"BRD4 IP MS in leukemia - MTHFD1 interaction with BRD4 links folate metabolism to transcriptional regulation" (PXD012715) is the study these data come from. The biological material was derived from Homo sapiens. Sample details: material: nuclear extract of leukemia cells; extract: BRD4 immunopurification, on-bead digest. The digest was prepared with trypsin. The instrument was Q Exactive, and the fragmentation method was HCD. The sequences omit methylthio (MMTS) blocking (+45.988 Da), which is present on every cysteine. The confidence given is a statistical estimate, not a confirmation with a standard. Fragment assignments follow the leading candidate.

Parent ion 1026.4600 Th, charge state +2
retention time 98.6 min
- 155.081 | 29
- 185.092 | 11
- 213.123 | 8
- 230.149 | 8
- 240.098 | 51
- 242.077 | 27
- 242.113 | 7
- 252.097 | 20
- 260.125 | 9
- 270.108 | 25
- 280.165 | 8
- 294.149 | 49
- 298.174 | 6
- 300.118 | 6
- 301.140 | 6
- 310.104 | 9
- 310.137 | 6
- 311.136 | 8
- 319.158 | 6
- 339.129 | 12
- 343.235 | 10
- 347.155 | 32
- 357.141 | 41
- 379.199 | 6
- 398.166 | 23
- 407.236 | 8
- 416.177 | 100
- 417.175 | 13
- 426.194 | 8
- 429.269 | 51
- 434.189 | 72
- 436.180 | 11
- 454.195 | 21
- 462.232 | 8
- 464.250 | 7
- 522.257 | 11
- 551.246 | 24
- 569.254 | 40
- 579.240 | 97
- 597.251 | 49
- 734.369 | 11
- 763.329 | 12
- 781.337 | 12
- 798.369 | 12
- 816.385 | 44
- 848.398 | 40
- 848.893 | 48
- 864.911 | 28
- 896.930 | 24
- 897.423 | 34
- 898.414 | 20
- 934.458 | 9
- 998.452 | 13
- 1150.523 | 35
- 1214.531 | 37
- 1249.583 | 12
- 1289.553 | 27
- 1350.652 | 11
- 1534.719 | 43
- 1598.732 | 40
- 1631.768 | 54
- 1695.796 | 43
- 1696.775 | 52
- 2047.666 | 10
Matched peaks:
- 294.149: y2
- 407.236: y3
- 522.257: y4
- 798.369: y6
- 998.452: y8
- 1214.531: y10
- 1598.732: y14
- 1695.796: y15
- 848.398: y15^2
- 896.930: y16^2
- 357.141: b4
- 454.195: b5
- 551.246: b6
- 230.149: y2-64
- 343.235: y3-64
- 781.337: y6-17
- 934.458: y8-64
- 1350.652: y12-64
- 242.077: b3-18
- 339.129: b4-18
- 436.180: b5-18
- 242.113: internal SGP
- 379.199: internal PPPS
- 848.893: y15^2 M+1
- 897.423: y16^2 M+1
Candidate peptides:
#1 DSGPPPSTVSEAEFEDIM[Oxidation]K (confidence 99%)
Matched intensity: 35%; Bond coverage: 10 of 18; From protein: Cleavage and polyadenylation specificity factor subunit 7 (CPSF7, Q8N684); Protein positions: 324-342; Neutral mass: 2050.905 Da; Residues the ladder does not order: D1-G3, S7-V9, S10-E11, A12-E13, F14-E15, M18-K19